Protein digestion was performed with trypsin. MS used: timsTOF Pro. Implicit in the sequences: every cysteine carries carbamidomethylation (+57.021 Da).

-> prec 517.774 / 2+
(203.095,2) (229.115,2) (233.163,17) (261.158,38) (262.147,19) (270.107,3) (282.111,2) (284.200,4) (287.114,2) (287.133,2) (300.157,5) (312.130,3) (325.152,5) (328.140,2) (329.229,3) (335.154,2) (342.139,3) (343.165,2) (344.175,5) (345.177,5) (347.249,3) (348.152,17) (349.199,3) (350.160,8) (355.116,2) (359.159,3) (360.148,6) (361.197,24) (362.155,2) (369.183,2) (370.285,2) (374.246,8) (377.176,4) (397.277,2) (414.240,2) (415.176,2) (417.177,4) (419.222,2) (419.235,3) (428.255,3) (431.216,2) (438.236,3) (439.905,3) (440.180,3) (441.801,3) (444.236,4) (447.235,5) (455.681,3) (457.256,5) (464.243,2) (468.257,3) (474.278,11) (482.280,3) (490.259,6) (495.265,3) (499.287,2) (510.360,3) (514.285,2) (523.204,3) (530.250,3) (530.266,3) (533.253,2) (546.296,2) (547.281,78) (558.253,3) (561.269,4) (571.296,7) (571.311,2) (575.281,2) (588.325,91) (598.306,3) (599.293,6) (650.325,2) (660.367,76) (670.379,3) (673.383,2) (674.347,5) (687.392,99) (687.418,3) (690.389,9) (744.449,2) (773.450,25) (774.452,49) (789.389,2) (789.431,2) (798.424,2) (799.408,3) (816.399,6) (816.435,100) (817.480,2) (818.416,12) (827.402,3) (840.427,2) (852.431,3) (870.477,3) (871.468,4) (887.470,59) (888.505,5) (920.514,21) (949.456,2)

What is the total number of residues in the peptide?
8 amino acid residues.

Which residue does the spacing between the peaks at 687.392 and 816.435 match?
Observed difference: 129.043. Matching residue: glutamate (E). Residue mass: 129.043.

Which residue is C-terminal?
It is arginine (R).

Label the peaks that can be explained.
361.197 = y2; 474.278 = y3; 588.325 = y4; 687.392 = y5; 816.435 = y6; 887.470 = y7; 444.236 = y7++; 348.152 = b3; 561.269 = b5; 674.347 = b6; 344.175 = y2-NH3; 457.256 = y3-NH3; 571.296 = y4-NH3; 798.424 = y6-H2O; 799.408 = y6-NH3; 300.157 = internal AEV

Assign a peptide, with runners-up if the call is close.
FAEVNLWR
Confidence: 0.99

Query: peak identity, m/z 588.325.
The peak at m/z 588.325 is the ion y4, which here means the last 4 residues (NLWR), charge 1+.

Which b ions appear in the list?
b3, b5 and b6.

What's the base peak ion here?
The identity of the m/z 816.435 peak is y6: the last 6 residues (EVNLWR), charge 1+.